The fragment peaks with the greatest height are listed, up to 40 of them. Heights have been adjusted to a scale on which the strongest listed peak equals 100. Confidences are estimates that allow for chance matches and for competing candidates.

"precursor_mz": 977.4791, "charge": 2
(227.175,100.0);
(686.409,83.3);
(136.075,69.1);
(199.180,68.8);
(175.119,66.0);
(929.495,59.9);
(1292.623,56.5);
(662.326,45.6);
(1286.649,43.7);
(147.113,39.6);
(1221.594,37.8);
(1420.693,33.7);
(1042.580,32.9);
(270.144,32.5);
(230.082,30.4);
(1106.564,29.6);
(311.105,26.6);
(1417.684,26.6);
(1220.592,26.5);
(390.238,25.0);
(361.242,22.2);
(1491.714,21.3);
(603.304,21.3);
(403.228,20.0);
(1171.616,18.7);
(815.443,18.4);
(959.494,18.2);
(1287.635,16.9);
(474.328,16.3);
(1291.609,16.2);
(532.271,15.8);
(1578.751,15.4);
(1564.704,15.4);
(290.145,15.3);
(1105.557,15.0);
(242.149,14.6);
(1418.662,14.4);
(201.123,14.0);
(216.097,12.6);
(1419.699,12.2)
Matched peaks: 136.075 (immonium Y) | 147.113 (y1) | 199.180 (a2) | 227.175 (b2) | 311.105 (internal YM(+15.99)) | 361.242 (y3) | 390.238 (b3) | 474.328 (y4) | 686.409 (y6) | 815.443 (y7) | 929.495 (y8) | 1042.580 (y9) | 1171.616 (y10) | 1286.649 (y11) | 1417.684 (y12) | 1564.704 (y13)
Candidate: ILYM(+15.99)MDEINEPDLTLK (0.90); else ILYMM(+15.99)DEINEPDLTLK (0.05)
Too few site-determining ions to place the modification firmly.
PTMs: oxidation on M4
Formula: C86H140N18O29S2
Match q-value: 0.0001
Protein: Cytochrome c oxidase subunit 2 (COX2, Q27GW5)
Residues: 82-97
Species: Taeniopygia guttata
Observed mass: 1952.944 Da
Stretches of unproven order: P11-D12, T14-L15

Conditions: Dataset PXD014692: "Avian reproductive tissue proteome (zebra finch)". The origin of the sample is Taeniopygia guttata. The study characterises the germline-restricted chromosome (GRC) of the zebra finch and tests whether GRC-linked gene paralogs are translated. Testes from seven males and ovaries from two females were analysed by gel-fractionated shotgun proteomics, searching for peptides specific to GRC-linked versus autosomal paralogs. Recorded for this sample: run type: fraction series; extract: RIPA buffer protein extract, SDS-PAGE in-gel tryptic digest. Digestion protease: trypsin. Instrument = Q Exactive; fragmentation = HCD.